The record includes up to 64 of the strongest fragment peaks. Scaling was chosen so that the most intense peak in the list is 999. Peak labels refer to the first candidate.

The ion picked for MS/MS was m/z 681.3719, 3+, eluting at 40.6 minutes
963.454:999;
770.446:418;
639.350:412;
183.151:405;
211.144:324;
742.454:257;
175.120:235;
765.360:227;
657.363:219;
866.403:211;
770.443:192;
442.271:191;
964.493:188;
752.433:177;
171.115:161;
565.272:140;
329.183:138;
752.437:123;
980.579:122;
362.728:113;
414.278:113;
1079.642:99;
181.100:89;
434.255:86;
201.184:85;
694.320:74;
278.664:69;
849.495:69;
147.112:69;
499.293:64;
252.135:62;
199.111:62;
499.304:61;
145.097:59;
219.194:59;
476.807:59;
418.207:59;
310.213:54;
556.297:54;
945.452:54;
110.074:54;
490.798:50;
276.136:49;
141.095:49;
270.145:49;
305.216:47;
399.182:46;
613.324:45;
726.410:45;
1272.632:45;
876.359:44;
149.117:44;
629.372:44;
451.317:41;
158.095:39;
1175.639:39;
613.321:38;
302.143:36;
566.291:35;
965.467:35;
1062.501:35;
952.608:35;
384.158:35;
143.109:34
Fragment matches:
175.120 y1 +R
418.207 y3 +QD
565.272 y4 +F
694.320 y5 +E
765.360 y6 +A
866.403 y7 +T
963.454 y8 +P
1062.501 y9 +V
442.271 b1 +(itraq8)-H
499.293 b2 +G
278.664 b3^2 +G
657.363 b4 +T
329.183 b4^2
770.446 b5 +I
434.255 b6^2 +P
980.579 b7 +I
490.798 b7^2
1079.642 b8 +V
158.095 y1-NH3
945.452 y8-H2O
639.350 b4-H2O
752.437 b5-H2O
849.495 b6-H2O
414.278 a1
629.372 a4
742.454 a5
183.151 internal IP-CO
211.144 internal IP
252.135 internal PTA-H2O
270.145 internal PTA
276.136 internal FQ
310.213 internal PIV
110.074 imm H
Best hit: (itraq8)-HGGTIPIVPTAEFQDR
How sure: 0.99
Calculated monoisotopic mass: 2041.0899 Da
Precursor error: +1.9 ppm
Taxon: Homo sapiens
Measured neutral mass: 2041.094 Da

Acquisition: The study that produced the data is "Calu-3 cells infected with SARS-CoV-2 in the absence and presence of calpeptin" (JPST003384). The sample originates from Homo sapiens. Experimental condition: strain: Calu-3; material: cells. The peptides come from proteins digested with trypsin. Which instrument? TripleTOF 5600.